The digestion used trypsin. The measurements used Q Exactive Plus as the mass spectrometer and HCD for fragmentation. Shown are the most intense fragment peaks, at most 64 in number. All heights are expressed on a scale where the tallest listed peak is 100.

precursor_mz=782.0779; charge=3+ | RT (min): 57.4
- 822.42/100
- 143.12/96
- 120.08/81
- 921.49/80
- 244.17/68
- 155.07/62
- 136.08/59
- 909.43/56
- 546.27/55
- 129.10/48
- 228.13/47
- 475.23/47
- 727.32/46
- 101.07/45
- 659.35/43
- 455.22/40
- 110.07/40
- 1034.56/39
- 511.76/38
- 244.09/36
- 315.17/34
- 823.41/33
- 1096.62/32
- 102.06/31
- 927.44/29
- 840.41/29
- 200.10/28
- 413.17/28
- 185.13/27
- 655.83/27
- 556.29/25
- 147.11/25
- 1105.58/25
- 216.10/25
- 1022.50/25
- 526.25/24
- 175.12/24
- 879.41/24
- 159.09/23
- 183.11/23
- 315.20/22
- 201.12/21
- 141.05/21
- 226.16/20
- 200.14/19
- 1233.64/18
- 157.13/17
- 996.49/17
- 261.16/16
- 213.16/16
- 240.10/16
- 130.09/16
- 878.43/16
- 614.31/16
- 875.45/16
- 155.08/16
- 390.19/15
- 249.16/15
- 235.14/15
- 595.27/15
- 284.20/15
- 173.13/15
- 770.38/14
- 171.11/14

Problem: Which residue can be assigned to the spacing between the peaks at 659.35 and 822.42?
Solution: With a residue mass of 163.06, tyrosine (Y) matches the gap of 163.07.

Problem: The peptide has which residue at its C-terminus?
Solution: Lysine, symbol K.

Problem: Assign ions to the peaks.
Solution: y1 +K 147.11, y2 +P 244.17, y3 +A 315.20, y4 +C[+57.0215] 475.23, y5 +A 546.27, y6 +L 659.35, y7 +Y 822.42, y8 +V 921.49, b1 +[+57.0215]-L 171.11, b2 +G 228.13, b3 +S 315.17, b7 727.32, b8 +L 840.41, b9 +S 927.44, y1-18 129.10, y1-17 130.09, y2-18 226.16, b9-18 909.43, a1 143.12, a2 200.14, internal-LA-28 157.13, internal-LS-28 173.13, internal-LS-18 183.11, internal-LA 185.13, internal-AQ 200.10, internal-LS 201.12, internal-IV 213.16, internal-AIV 284.20, internal-PEGE 413.17, internal-PEGEL 526.25, imm(Q) 101.07, imm(E) 102.06, imm(Y) 136.08

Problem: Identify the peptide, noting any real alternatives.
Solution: [+57.0215]-LGSPEGELSLAQAIVYLAC[+57.0215]APK
Certainty: probable, 85%

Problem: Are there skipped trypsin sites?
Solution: Zero.

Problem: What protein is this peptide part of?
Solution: Replication-associated recombination protein A (A1332_05185, A0A177LR90, Methylomonas methanica), residues 323 to 344; number of other genes with the same peptide: 4.

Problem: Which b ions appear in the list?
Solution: b1, b2, b3, b7, b8 and b9.

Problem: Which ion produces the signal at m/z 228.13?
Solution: m/z 228.13, ion b2, the first 2 residues (LG), charge 1+.